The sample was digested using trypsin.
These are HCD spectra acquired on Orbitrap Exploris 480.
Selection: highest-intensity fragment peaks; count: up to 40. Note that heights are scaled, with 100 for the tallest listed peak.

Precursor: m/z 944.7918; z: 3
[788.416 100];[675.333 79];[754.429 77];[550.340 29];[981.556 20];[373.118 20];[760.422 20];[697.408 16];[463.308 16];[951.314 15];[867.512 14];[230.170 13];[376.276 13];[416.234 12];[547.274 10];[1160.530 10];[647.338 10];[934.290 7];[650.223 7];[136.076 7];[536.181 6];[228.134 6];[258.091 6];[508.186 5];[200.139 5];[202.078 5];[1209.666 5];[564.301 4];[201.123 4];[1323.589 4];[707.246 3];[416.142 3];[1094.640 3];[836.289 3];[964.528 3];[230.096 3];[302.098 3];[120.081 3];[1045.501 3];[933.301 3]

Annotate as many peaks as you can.
imm. F = 120.08 | imm. Y = 136.08 | int. IN-CO = 200.14 | int. IN = 228.13 | int. PC[Carbamidomethyl]-CO = 230.10 | cleaved tag = 230.17 | int. PC[Carbamidomethyl] = 258.09 | int. GED = 302.10 | int. PC[Carbamidomethyl]D = 373.12 | y1+ = 376.28 | int. NGED = 416.14 | b2+ = 416.23 | y2+ = 463.31 | int. PC[Carbamidomethyl]DY = 536.18 | b3+ = 547.27 | y3+ = 550.34 | a4+ = 647.34 | int. PC[Carbamidomethyl]DYN = 650.22 | b4+ = 675.33 | y4+ = 697.41 | int. PC[Carbamidomethyl]DYNG = 707.25 | y5+ = 754.43 | a5+ = 760.42 | b5+ = 788.42 | y6+ = 867.51 | y7-NH3+ = 964.53 | y7+ = 981.56 | b7+ = 1045.50 | y8+ = 1094.64 | b8+ = 1160.53 | y9+ = 1209.67 | b9+ = 1323.59

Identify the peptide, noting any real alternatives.
[TMT6plex]-ADMQIPC[Carbamidomethyl]DYNGEDINIGFSSK[TMT6plex] (near certain, 99%)

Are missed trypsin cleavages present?
No missed sites.